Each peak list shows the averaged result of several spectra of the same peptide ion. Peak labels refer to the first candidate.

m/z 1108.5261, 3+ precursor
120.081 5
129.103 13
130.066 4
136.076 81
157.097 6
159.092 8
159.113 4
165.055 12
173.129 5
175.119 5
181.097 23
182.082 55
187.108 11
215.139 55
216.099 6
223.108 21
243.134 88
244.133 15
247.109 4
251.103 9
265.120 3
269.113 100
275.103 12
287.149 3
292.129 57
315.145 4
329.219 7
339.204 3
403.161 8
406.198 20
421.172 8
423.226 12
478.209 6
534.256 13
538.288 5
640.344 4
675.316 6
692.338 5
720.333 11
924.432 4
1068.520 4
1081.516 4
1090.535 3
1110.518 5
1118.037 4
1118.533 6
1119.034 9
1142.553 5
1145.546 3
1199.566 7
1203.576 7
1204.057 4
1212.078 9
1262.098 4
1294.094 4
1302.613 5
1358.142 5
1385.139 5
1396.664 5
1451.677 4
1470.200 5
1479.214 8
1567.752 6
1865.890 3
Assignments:
182.082 → y1+
269.113 → y2+
538.288 → y5+
1567.752 → y15+
1081.516 → y21++
1302.613 → y25++
243.134 → b2+
406.198 → b3+
534.256 → b4+
720.333 → b5+
1199.566 → b21++
251.103 → y2-H2O+
1385.139 → b25-NH3++
1470.200 → b27-NH3++
215.139 → a2+
692.338 → a5+
129.103 → GV-CO internal
157.097 → GV internal
159.113 → VS-CO internal
187.108 → VS internal
216.099 → TN internal
244.133 → GVS internal
287.149 → QW-CO internal
292.129 → YQ internal
315.145 → QW internal
403.161 → EYQ-H2O internal
421.172 → EYQ internal
478.209 → YQW internal
136.076 → Y immonium
159.092 → W immonium
Top candidate: LEYQWTNNIGDAHTIGTRPDN[Deamidated]GMLSLGVSY
Certainty: good, 90%
Modifications: deamidation on N21
Elemental formula: C145H219N39O49S
Calculated mass: 3322.5565 Da
Explained intensity: 74%
Backbone bonds with an ion: 10 of 29

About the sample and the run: Taxon: Escherichia coli. Tandem mass spectra were obtained by HCD.